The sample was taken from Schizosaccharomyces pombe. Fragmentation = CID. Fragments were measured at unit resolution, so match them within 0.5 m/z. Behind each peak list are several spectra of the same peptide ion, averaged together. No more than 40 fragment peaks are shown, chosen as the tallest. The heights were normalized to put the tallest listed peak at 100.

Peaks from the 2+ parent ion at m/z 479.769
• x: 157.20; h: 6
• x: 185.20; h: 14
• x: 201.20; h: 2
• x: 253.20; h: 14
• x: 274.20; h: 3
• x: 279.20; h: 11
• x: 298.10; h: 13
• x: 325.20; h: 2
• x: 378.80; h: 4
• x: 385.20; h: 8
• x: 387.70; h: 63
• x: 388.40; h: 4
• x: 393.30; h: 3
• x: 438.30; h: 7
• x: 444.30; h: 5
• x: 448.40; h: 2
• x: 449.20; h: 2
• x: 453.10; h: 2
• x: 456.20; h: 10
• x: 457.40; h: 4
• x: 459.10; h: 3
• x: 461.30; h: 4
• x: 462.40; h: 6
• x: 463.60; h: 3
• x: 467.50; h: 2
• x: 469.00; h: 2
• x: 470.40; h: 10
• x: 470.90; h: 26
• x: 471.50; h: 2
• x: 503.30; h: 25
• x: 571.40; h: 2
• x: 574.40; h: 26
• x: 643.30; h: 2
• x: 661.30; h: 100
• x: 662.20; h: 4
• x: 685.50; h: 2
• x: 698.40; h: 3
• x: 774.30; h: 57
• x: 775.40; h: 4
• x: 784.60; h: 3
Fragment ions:
* 274.20 = y2+
* 503.30 = y4+
* 574.40 = y5+
* 661.30 = y6+
* 774.30 = y7+
* 387.70 = y7++
* 444.30 = y8++
* 185.20 = b2+
* 298.10 = b3+
* 385.20 = b4+
* 456.20 = b5+
* 571.40 = b6+
* 685.50 = b7+
* 784.60 = b8+
* 643.30 = y6-H2O+
* 438.30 = b5-H2O+
* 470.90 = prec-H2O++
* 457.40 = b5+ 13C
* 662.20 = y6+ 13C
* 775.40 = y7+ 13C
Best match: ALISADNVR (confidence 99%)
Formula: C40H71N13O14
Theoretical neutral mass: 957.5243 Da
Share of listed intensity explained: 81%
Organism: Schizosaccharomyces pombe